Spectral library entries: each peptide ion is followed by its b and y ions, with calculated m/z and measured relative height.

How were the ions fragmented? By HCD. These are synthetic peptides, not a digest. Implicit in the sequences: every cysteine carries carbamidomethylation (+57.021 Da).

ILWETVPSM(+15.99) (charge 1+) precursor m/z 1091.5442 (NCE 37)
166.053(383) "y1+"
227.175(239) "b2+"
253.085(764) "y2+"
350.138(999) "y3+"
413.255(152) "b3+"
449.206(66) "y4+"
542.297(112) "b4+"
643.345(38) "b5+"
742.413(13) "b6+"

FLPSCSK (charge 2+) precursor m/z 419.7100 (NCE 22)
147.113(14) "y1+"
261.160(219) "b2+"
289.634(433) "y5++"
346.176(14) "y6++"
394.175(13) "y3+"
481.208(29) "y4+"
578.260(999) "y5+"
691.344(28) "y6+"

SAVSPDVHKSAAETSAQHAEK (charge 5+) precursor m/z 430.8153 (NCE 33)
147.113(343) "y1+"
159.076(999) "b2+"
242.629(145) "y4++"
258.145(298) "b3+"
276.155(142) "y2+"
342.177(144) "y6++"
345.177(34) "b4+"
347.193(364) "y3+"
385.693(294) "y7++"
436.217(224) "y8++"
484.251(584) "y4+"
498.915(55) "y14+++"
500.738(49) "y9++"
504.759(42) "b10++"
536.257(166) "y10++"
570.280(115) "y16+++"
602.631(50) "y17+++"
612.310(292) "y5+"
615.291(41) "y12++"
679.339(147) "y13++"
683.347(530) "y6+"
747.868(47) "y14++"
770.379(732) "y7+"
871.427(438) "y8+"
1000.469(179) "y9+"
1071.506(113) "y10+"
1229.576(187) "y12+"

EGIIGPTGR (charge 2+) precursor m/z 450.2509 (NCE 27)
175.119(9) "y1+"
187.071(140) "b2+"
215.624(55) "y4++"
232.140(14) "y2+"
244.135(10) "y5++"
300.155(202) "b3+"
300.677(55) "y6++"
333.188(10) "y3+"
357.219(5) "y7++"
413.239(12) "b4+"
430.241(260) "y4+"
487.262(999) "y5+"
600.346(515) "y6+"
713.430(21) "y7+"
770.452(15) "y8+"

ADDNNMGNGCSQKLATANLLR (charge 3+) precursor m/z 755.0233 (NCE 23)
175.119(11) "y1+"
187.071(56) "b2+"
302.098(42) "b3+"
416.141(44) "b4+"
500.319(55) "y9++"
515.330(35) "y4+"
530.184(95) "b5+"
586.367(85) "y5+"
607.864(58) "y11++"
661.225(133) "b6+"
687.415(210) "y6+"
687.880(29) "y12++"
716.390(224) "y13++"
753.309(52) "b14++"
758.452(215) "y7+"
773.412(117) "y14++"
788.828(45) "b15++"
801.923(999) "y15++"
867.443(425) "y16++"
871.536(77) "y8+"
924.464(165) "y17++"
981.486(97) "y18++"
1038.999(88) "y19++"
1096.513(15) "y20++"

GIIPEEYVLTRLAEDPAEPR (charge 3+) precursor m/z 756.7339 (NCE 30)
171.113(202) "b2+"
175.119(41) "y1+"
272.172(270) "y2+"
284.197(111) "b3+"
285.156(25) "y5++"
342.669(25) "y6++"
569.304(690) "y5+"
627.826(58) "y11++"
684.367(137) "y12++"
733.902(86) "y13++"
813.374(37) "y7+"
815.433(147) "y14++"
879.955(264) "y15++"
884.411(32) "y8+"
944.476(171) "y16++"
993.002(999) "y17++"
1049.544(84) "y18++"

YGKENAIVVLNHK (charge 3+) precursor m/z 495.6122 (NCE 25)
147.113(50) "y1+"
221.092(11) "b2+"
256.153(10) "y4++"
284.172(62) "y2+"
305.687(140) "y5++"
332.158(114) "b6++"
349.187(13) "b3+"
355.221(236) "y6++"
388.701(165) "b7++"
398.215(141) "y3+"
411.763(57) "y7++"
438.235(116) "b8++"
487.769(12) "b9++"
511.299(407) "y4+"
568.825(17) "y10++"
592.273(14) "b5+"
610.367(739) "y5+"
632.872(38) "y11++"
661.383(199) "y12++"
663.310(913) "b6+"
709.436(999) "y6+"
776.394(467) "b7+"
822.520(66) "y7+"
875.462(188) "b8+"
974.531(34) "b9+"

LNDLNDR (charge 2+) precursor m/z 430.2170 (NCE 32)
175.119(718) "y1+"
228.134(190) "b2+"
290.146(99) "y2+"
343.161(125) "b3+"
404.189(482) "y3+"
456.245(24) "b4+"
517.273(650) "y4+"
570.288(39) "b5+"
632.300(999) "y5+"
746.343(898) "y6+"

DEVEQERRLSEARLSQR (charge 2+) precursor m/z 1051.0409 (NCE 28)
175.119(72) "y1+"
390.210(27) "y3+"
503.294(21) "y4+"
686.400(221) "y11++"
730.432(87) "y6+"
814.951(143) "y13++"
886.390(26) "b7+"
929.006(158) "y15++"
963.985(287) "b16++"
993.527(999) "y16++"
1371.650(25) "b11+"

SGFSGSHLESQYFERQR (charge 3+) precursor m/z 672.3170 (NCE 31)
145.061(84) "b2+"
175.119(183) "y1+"
230.143(91) "y3++"
292.129(178) "b3+"
303.178(76) "y2+"
379.161(47) "b4+"
557.275(142) "y8++"
621.797(230) "y9++"
678.339(349) "y10++"
746.868(383) "y11++"
790.384(309) "y12++"
818.895(738) "y13++"
862.411(999) "y14++"
935.945(171) "y15++"

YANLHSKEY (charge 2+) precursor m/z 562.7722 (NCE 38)
182.081(630) "y1+"
235.108(999) "b2+"
300.150(12) "b5++"
311.124(61) "y2+"
332.158(185) "y5++"
349.151(881) "b3+"
388.701(79) "y6++"
407.714(30) "b7++"
439.219(418) "y3+"
445.722(148) "y7++"
462.235(74) "b4+"
472.235(95) "b8++"
481.241(277) "y8++"
526.251(496) "y4+"
599.294(194) "b5+"
663.310(859) "y5+"
686.326(130) "b6+"
776.394(165) "y6+"
814.421(79) "b7+"
890.437(212) "y7+"
943.463(93) "b8+"
961.474(239) "y8+"

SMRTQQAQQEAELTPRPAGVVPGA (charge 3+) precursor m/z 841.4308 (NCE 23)
147.076(4) "y2+"
244.129(746) "y3+"
343.198(28) "y4+"
375.181(2) "b3+"
460.769(2) "y10++"
530.254(5) "b9++"
594.775(10) "b10++"
604.287(2) "b5+"
630.294(8) "b11++"
667.377(2) "y8+"
694.815(14) "b12++"
732.346(5) "b6+"
751.357(10) "b13++"
801.881(13) "b14++"
803.383(7) "b7+"
920.531(40) "y10+"
928.458(10) "b16++"
931.441(9) "b8+"
1012.503(4) "b18++"
1021.579(17) "y11+"
1041.013(12) "b19++"
1059.500(3) "b9+"
1090.547(98) "b20++"
1134.663(7) "y12+"
1140.082(999) "b21++"
1188.543(4) "b10+"
1259.580(3) "b11+"
1263.706(5) "y13+"
1334.743(3) "y14+"
1388.622(5) "b12+"
1602.754(1) "b14+"

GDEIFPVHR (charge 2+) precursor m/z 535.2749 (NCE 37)
173.056(445) "b2+"
175.119(288) "y1+"
254.653(120) "y4++"
302.098(559) "b3+"
312.178(96) "y2+"
328.187(58) "y5++"
411.246(74) "y3+"
415.182(47) "b4+"
508.299(999) "y4+"
655.367(718) "y5+"
768.452(154) "y6+"
897.494(37) "y7+"